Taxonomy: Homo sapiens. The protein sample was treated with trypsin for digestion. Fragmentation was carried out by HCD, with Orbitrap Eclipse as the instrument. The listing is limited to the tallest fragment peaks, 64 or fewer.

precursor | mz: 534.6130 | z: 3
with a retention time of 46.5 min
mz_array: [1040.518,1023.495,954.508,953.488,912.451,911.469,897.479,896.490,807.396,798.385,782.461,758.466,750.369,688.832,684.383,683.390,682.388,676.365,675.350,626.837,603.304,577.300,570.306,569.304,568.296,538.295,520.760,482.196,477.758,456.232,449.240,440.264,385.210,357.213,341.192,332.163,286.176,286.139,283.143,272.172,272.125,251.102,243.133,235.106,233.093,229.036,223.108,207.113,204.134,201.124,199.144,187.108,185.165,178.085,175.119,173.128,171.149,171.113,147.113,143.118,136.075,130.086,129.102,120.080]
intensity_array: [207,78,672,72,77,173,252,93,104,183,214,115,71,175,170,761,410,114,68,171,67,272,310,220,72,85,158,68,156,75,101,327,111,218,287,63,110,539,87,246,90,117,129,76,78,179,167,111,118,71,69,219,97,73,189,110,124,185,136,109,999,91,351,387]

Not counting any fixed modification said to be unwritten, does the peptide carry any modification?
None to report.

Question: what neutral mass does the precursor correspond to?
The value is 1600.817 Da, the product of (m/z − 1.00728) and 3.

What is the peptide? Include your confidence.
YSVVLELNEDHRK
Estimated probability: 99%

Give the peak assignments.
129.102,y1-H2O
130.086,y1-NH3
136.075,immonium Y
147.113,y1
223.108,a2
233.093,b2-H2O
251.102,b2
286.176,int. SVV
332.163,b3-H2O
449.240,b4
456.232,y7++
520.760,y8++
568.296,y9-H2O++
577.300,y9++
626.837,y10++
676.365,y11++
798.385,y6
911.469,y7
1023.495,y8-NH3
1040.518,y8